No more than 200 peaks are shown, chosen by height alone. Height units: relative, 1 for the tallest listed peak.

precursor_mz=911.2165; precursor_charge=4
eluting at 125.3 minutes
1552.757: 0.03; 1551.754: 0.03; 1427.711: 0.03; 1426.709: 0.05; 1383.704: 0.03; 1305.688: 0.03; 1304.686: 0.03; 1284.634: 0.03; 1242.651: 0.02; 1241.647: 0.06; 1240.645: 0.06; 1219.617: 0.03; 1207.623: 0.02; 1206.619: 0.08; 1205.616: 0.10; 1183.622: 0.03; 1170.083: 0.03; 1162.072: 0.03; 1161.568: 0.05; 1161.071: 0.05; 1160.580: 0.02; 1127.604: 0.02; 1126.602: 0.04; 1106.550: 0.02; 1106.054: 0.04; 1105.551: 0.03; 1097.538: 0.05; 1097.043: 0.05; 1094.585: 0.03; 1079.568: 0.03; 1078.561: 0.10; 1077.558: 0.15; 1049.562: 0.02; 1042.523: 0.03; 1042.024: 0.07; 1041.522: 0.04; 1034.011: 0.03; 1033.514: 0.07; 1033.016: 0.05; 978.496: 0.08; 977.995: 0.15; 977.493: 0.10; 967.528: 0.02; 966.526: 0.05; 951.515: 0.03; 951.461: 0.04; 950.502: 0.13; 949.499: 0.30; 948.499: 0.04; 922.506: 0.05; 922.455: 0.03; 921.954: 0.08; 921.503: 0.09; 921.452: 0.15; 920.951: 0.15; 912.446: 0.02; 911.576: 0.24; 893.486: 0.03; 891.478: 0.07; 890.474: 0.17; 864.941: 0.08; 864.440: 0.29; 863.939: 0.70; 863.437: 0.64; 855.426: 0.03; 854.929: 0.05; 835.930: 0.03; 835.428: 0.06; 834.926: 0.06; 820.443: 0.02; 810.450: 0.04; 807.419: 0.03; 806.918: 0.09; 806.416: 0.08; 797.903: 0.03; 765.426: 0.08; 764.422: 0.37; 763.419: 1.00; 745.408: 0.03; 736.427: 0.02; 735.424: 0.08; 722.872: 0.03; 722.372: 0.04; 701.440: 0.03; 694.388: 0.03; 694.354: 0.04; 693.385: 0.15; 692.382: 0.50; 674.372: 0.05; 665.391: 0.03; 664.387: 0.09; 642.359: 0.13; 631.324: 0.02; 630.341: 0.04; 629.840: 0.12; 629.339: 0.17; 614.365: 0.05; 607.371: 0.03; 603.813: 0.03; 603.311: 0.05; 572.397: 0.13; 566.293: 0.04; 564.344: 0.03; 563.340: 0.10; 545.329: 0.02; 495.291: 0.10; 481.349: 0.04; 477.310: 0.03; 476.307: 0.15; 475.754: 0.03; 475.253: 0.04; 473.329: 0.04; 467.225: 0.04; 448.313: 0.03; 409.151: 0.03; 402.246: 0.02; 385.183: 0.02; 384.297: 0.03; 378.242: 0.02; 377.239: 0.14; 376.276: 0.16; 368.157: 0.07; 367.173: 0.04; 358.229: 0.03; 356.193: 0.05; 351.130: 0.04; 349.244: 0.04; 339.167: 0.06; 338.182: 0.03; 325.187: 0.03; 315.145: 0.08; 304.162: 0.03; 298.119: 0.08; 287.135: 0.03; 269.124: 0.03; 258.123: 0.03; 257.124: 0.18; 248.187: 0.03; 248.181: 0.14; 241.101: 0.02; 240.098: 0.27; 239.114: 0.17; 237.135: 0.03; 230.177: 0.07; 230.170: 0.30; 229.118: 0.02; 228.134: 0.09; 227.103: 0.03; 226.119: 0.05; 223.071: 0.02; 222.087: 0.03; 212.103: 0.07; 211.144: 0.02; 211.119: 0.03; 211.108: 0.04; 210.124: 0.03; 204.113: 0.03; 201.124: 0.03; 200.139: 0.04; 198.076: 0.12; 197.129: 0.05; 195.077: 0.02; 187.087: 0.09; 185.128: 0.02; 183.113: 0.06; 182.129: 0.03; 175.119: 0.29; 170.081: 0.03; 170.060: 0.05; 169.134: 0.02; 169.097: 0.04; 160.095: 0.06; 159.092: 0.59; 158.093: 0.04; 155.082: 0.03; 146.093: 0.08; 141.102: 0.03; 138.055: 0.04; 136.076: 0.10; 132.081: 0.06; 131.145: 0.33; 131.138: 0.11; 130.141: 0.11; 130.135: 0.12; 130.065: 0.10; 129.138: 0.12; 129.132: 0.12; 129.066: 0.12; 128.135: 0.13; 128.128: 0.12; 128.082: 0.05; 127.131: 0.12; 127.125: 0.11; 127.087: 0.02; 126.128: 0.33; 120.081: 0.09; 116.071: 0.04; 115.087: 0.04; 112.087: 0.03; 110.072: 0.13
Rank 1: [+229.1629]-FVSEAWQQVQQQLDGGPAGEGGPRPVQYVER
Conf.: near certain
Close rivals: none close
Formula: C158[13C]4H246N45[15N]O50
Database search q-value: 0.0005
Assignments:
m/z 112.087: immonium R-NH3
m/z 120.081: immonium F
m/z 126.128: reporter
m/z 127.087: internal-GP-CO
m/z 127.125: reporter
m/z 127.131: reporter
m/z 128.128: reporter
m/z 128.135: reporter
m/z 129.066: internal-AG
m/z 129.132: reporter
m/z 129.138: reporter
m/z 130.135: reporter
m/z 130.141: reporter
m/z 131.138: reporter
m/z 131.145: reporter
m/z 136.076: immonium Y
m/z 141.102: internal-PA-CO
m/z 155.082: internal-GP
m/z 158.093: y1-NH3
m/z 159.092: immonium W
m/z 160.095: immonium W M+1
m/z 169.097: internal-PA
m/z 169.134: internal-PV-CO
m/z 175.119: y1
m/z 197.129: internal-PV
m/z 200.139: internal-QV-CO
m/z 201.124: internal-LD-CO
m/z 212.103: internal-GGP
m/z 226.119: internal-GPA
m/z 228.134: internal-QV
m/z 229.118: internal-LD
m/z 230.170: tag ion
m/z 257.124: internal-QQ
m/z 258.123: internal-AW
m/z 287.135: y2-NH3
m/z 304.162: y2
m/z 315.145: internal-WQ
m/z 325.187: internal-PVQ
m/z 339.167: y5-NH3²⁺
m/z 349.244: a1
m/z 356.193: internal-QQV
m/z 377.239: b1
m/z 378.242: b1 M+1
m/z 385.183: internal-QQQ
m/z 448.313: a2
m/z 476.307: b2
m/z 477.310: b2 M+1
m/z 545.329: b3-H2O
m/z 563.340: b3
m/z 564.344: b3 M+1
m/z 566.293: y4
m/z 629.339: y11²⁺
m/z 629.840: y11²⁺ M+1
m/z 630.341: y11²⁺ M+2
m/z 664.387: a4
m/z 665.391: a4 M+1
m/z 674.372: b4-H2O
m/z 692.382: b4
m/z 693.385: b4 M+1
m/z 694.354: y5
m/z 694.388: b4 M+2
m/z 722.372: y13²⁺
m/z 722.872: y13²⁺ M+1
m/z 735.424: a5
m/z 736.427: a5 M+1
m/z 745.408: b5-H2O
m/z 763.419: b5
m/z 764.422: b5 M+1
m/z 765.426: b5 M+2
m/z 797.903: y15-NH3²⁺
m/z 806.416: y15²⁺
m/z 806.918: y15²⁺ M+1
m/z 807.419: y15²⁺ M+2
m/z 834.926: y16²⁺
m/z 835.428: y16²⁺ M+1
m/z 835.930: y16²⁺ M+2
m/z 854.929: y17-NH3²⁺
m/z 855.426: y17-NH3²⁺ M+1
m/z 863.437: y17²⁺
m/z 863.939: y17²⁺ M+1
m/z 864.440: y17²⁺ M+2
m/z 864.941: y17²⁺ M+3
m/z 890.474: y7
m/z 891.478: y7 M+1
m/z 920.951: y18²⁺
m/z 921.452: y18²⁺ M+1
m/z 921.503: a6
m/z 921.954: y18²⁺ M+2
m/z 922.455: y18²⁺ M+3
m/z 922.506: a6 M+1
m/z 949.499: b6
m/z 950.502: b6 M+1
m/z 977.493: y19²⁺
m/z 977.995: y19²⁺ M+1
m/z 978.496: y19²⁺ M+2
m/z 1033.016: y20-NH3²⁺
m/z 1033.514: y20-NH3²⁺ M+1
m/z 1034.011: y20-NH3²⁺ M+2
m/z 1041.522: y20²⁺
m/z 1042.024: y20²⁺ M+1
m/z 1042.523: y20²⁺ M+2
m/z 1049.562: a7
m/z 1077.558: b7
m/z 1078.561: b7 M+1
m/z 1079.568: b7 M+2
m/z 1097.043: y21-NH3²⁺
m/z 1097.538: y21-NH3²⁺ M+1
m/z 1105.551: y21²⁺
m/z 1106.054: y21²⁺ M+1
m/z 1106.550: y21²⁺ M+2
m/z 1126.602: y9-NH3
m/z 1127.604: y9-NH3 M+1
m/z 1160.580: y22-H2O²⁺
m/z 1161.071: y22-NH3²⁺
m/z 1161.568: y22-NH3²⁺ M+1
m/z 1162.072: y22-NH3²⁺ M+2
m/z 1183.622: y10-NH3
m/z 1205.616: b8
m/z 1206.619: b8 M+1
m/z 1207.623: b8 M+2
m/z 1240.645: y11-NH3
m/z 1241.647: y11-NH3 M+1
m/z 1242.651: y11-NH3 M+2
m/z 1304.686: b9
m/z 1305.688: b9 M+1
m/z 1426.709: y13-NH3
m/z 1427.711: y13-NH3 M+1

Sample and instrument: Sample origin: Homo sapiens. Sample conditions: run type: fraction series; material: cells; fraction: 5. The protease here was trypsin. Which instrument and fragmentation? Q Exactive HF and HCD.